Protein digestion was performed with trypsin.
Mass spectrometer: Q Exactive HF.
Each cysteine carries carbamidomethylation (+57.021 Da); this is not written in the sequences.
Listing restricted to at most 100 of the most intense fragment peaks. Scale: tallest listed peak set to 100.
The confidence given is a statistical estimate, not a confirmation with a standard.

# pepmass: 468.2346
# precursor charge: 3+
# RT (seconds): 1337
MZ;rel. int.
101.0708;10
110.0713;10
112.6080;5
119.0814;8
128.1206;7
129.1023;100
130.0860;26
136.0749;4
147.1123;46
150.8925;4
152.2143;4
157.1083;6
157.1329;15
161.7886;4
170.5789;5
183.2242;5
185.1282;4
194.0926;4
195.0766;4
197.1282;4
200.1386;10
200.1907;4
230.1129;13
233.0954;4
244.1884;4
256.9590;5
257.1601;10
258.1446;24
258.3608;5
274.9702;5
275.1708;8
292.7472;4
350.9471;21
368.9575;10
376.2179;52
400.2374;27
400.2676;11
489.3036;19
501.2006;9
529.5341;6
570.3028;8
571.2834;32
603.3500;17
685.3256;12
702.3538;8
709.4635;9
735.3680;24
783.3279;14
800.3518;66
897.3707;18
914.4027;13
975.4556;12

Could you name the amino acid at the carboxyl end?
The residue is lysine (K).

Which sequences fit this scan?
ALRDDNDNITQK 0.99

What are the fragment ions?
129.1023 [y1-H2O], 800.3518 [b7], 376.2179 [y3], 147.1123 [y1], 571.2834 [b5], 130.0860 [y1-NH3], 258.1446 [y2-NH3], 489.3036 [y4], 897.3707 [b8-NH3], 603.3500 [y5], 157.1329 [a2], 783.3279 [b7-NH3], 914.4027 [b8], 230.1129 [int(TQ)], 685.3256 [b6], 101.0708 [Imm-Q], 257.1601 [y2-H2O], 501.2006 [int(RDDN)], 275.1708 [y2], 185.1282 [b2]

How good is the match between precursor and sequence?
We calculate m/z 468.2355, so the error is -2.0 ppm.

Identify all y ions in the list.
y1, y2, y3, y4 and y5.